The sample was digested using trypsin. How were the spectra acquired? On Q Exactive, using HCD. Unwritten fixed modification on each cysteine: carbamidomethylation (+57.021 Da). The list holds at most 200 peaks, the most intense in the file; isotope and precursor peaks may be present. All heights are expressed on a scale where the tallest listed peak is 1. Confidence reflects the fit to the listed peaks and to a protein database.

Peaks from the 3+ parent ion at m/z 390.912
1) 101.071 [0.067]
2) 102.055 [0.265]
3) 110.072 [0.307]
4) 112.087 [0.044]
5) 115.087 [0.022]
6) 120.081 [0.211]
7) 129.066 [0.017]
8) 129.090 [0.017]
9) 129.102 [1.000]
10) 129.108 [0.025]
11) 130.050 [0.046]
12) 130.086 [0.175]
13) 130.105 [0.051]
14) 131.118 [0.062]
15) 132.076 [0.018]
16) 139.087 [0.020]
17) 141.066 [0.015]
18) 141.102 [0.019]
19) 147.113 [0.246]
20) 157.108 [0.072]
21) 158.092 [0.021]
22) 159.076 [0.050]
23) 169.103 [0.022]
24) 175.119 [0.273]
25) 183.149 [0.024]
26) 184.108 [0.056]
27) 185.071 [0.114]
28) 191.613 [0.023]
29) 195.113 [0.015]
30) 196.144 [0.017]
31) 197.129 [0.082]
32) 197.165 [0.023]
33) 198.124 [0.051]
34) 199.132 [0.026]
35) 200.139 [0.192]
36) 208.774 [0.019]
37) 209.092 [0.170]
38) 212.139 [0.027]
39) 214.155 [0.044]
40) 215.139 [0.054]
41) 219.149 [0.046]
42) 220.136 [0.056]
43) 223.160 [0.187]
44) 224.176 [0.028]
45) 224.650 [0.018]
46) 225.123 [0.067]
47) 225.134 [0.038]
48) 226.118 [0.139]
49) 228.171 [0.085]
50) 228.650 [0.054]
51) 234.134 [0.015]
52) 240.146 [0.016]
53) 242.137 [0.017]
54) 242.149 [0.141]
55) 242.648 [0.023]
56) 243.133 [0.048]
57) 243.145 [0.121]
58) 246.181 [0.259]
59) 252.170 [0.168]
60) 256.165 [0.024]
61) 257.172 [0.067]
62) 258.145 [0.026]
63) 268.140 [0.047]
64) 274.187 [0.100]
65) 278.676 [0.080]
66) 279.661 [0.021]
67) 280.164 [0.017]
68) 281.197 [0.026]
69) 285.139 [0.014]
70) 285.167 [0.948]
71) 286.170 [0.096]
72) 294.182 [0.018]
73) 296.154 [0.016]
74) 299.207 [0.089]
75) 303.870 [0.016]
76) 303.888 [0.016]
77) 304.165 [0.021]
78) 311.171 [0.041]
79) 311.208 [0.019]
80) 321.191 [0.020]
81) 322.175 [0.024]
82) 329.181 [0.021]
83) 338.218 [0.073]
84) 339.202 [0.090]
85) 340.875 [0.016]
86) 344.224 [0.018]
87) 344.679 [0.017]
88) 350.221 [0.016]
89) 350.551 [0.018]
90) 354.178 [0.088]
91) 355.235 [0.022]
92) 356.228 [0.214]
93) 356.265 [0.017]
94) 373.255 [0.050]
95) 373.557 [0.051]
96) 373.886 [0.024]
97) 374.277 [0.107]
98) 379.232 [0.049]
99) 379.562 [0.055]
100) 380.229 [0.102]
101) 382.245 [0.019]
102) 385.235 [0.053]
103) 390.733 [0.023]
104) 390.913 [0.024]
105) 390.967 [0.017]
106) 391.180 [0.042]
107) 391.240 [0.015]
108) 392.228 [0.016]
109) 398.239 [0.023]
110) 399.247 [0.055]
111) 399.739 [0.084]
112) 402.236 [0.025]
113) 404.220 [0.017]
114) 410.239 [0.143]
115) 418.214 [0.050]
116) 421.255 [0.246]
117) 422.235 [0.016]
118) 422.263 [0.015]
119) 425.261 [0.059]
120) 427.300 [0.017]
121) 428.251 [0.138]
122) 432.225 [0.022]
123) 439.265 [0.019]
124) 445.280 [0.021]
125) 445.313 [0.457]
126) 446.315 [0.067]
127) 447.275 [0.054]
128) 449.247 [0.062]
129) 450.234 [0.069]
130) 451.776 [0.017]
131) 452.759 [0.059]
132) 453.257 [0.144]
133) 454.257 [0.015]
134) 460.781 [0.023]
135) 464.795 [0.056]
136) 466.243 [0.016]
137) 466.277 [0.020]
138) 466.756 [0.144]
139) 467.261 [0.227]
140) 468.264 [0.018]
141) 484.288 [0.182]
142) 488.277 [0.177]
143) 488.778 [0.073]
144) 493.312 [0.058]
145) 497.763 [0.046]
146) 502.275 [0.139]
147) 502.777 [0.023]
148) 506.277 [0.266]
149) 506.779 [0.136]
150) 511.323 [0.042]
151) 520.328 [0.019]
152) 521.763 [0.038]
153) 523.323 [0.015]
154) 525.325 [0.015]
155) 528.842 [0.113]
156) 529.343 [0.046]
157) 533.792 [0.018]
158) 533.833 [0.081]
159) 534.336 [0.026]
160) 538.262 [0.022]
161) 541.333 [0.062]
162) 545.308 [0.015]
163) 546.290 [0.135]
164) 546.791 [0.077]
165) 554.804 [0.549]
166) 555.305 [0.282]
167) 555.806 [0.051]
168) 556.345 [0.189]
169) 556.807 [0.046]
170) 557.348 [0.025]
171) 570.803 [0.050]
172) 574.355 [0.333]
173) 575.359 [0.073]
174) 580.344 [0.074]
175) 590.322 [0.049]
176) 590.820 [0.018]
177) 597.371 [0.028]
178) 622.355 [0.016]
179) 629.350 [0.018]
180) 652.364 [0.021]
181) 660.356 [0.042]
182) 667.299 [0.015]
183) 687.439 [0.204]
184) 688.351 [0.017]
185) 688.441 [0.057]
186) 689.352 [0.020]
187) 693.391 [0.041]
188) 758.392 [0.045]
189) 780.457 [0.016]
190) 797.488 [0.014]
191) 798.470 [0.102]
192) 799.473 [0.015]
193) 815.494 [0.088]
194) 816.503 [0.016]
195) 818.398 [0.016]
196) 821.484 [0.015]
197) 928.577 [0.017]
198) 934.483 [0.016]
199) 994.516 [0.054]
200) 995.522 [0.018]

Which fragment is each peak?
101.071,imm. Q
102.055,imm. E
129.102,y(1)-H2O
130.086,y(1)-NH3
147.113,y(1)
223.160,y(4)++
225.134,b(2)-H2O
226.118,b(2)-NH3
228.171,y(2)-H2O
234.134,b(4)-NH3++
242.648,b(4)++
243.145,b(2)
246.181,y(2)
278.676,y(5)-H2O++
299.207,int(AKV)
311.171,int(EAK-H2O)
329.181,int(EAK)
338.218,b(3)-H2O
339.202,b(3)-NH3
344.224,y(6)++
355.235,int(IQL)
356.228,b(3)
356.265,y(3)-H2O
374.277,y(3)
385.235,precursor-NH3+++
390.913,precursor+++
399.247,y(7)-H2O++
399.739,y(7)-NH3++
427.300,y(4)-H2O
428.251,int(EAKV)
445.313,y(4)
446.315,y(4) isotope
464.795,y(8)++
466.277,b(4)-H2O
467.261,b(4)-NH3
468.264,b(4)-NH3 isotope
484.288,b(4)
520.328,y(9)-NH3++
528.842,y(9)++
529.343,y(9)++ isotope
556.345,y(5)-H2O
557.348,y(5)-H2O isotope
574.355,y(5)
575.359,y(5) isotope
580.344,b(5)-NH3
597.371,b(5)
687.439,y(6)
688.441,y(6) isotope
797.488,y(7)-H2O
798.470,y(7)-NH3
799.473,y(7)-NH3 isotope
815.494,y(7)
816.503,y(7) isotope
928.577,y(8)

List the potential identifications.
NKIQLEAKVK
P(correct): 0.99
Apparently also in the isolation window: RQPAPPREAHFVR/4 at m/z 390.97, with y(1) 175.119, y(2) 274.187, b(2) 285.167, y(3) 421.255, b(4) 453.257, y(5) 629.350, y(6) 758.392